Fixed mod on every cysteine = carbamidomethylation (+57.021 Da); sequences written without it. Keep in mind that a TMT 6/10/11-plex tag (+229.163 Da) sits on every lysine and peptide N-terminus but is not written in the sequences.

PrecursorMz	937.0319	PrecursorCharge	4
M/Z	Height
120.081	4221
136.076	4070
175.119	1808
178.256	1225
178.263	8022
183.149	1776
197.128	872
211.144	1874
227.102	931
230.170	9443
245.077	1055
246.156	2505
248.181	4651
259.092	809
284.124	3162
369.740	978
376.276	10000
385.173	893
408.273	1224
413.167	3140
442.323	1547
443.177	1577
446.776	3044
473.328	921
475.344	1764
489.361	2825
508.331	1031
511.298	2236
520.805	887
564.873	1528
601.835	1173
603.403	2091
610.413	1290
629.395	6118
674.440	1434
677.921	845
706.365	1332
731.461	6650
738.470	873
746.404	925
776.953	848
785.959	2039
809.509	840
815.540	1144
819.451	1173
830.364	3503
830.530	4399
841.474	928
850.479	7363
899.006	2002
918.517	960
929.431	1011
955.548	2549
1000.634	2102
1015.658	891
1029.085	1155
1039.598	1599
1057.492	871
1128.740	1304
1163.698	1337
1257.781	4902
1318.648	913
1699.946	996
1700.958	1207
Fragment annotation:
120.081,imm(F)
136.076,imm(Y)
183.149,int(PL-CO)
211.144,int(PL)
227.102,int(EP)
230.170,tag ion
245.077,int(DE)
259.092,int(EE)
284.124,int(PAD)
376.276,y1
408.273,b3++
413.167,int(PADE)
443.177,int(EPSE)
489.361,y2
508.331,b5++
564.873,b6++
603.403,y3
629.395,b7++
674.440,y4
677.921,b8++
731.461,y5
776.953,b10-H2O++
785.959,b10++
815.540,b3
830.530,y6
841.474,b11-H2O++
850.479,b11++
899.006,b12++
918.517,y15++
955.548,b13++
1000.634,y8
1015.658,b5
1029.085,b14++
1128.740,b6
1163.698,y9
1257.781,b7
1699.946,b11
1700.958,b11 iso1
Ranking: {"KLDVTIEPSEEPLFPADELYGIVGANLK": "very high, 99%"}
Modified residues: only the fixed ones
Precursor mass error: +3.7 ppm
Intensity explained: 69%
Source protein: Methylcrotonoyl-CoA carboxylase beta chain, mitochondrial (Mccc2, G3HIT4)
Residues whose order the peaks leave open: K1-D3, V4-T5, S9-E10, P15-L19, G21-I22
Likely also present: VLPAQATEYAFAFIQVPQDEDAR (3+), giving y1 175.119, y2 246.156, b2 442.323, b4 610.413, b5 738.470, b6 809.509, y7 830.364, y8 929.431, b8 1039.598, y9 1057.492

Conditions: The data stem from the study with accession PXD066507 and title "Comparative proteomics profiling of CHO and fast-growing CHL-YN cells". Sampled organism(s): Cricetulus griseus. Conditions of this sample: tmt channels: CHO-K1-IgG cells, CHL-YN-IgG cells, lung tissue (triplicates); fraction: 12. Proteolysis was carried out with trypsin. These are HCD spectra acquired on Orbitrap Fusion Lumos.